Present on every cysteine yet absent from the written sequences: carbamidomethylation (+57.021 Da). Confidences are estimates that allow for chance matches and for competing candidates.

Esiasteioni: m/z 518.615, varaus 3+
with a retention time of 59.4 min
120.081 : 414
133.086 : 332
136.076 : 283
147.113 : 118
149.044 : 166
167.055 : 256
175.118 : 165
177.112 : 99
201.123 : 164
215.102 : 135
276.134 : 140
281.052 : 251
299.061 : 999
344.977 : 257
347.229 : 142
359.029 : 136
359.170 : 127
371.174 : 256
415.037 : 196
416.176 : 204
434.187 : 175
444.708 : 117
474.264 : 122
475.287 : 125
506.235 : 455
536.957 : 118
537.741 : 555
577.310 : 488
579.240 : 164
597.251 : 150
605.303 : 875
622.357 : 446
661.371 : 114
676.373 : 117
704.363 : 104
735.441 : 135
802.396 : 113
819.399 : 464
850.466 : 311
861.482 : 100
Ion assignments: y1 at 147.113 | y3 at 347.229 | y4 at 475.287 | y5 at 622.357 | y6 at 735.441 | y7 at 850.466 | b4 at 506.235 | b5 at 605.303 | b7 at 819.399 | a5 at 577.310 | immonium F at 120.081 | immonium Y at 136.076
Hits:
* RYEGVVDIFQTVK: 99%
Formula: C71H112N18O21
Monoisotopic mass: 1552.8249 Da
Explained intensity: 42%
Bonds covered: 8 of 12
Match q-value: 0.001
Precursor neutral mass: 1552.823 Da
Order not shown by the fragments: R1-G4, T11-V12

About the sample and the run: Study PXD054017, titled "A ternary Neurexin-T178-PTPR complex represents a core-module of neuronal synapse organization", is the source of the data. The study covers Mus musculus and Rattus norvegicus. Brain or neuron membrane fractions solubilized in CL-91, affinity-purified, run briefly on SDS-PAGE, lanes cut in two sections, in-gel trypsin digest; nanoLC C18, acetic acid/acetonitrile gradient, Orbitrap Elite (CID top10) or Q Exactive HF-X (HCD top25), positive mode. The sample: genotype: T178B knockdown (shRNA); treatment: affinity purification with anti-PTPRS; method: Q Exactive HF-X, HCD top25. Protease used: trypsin.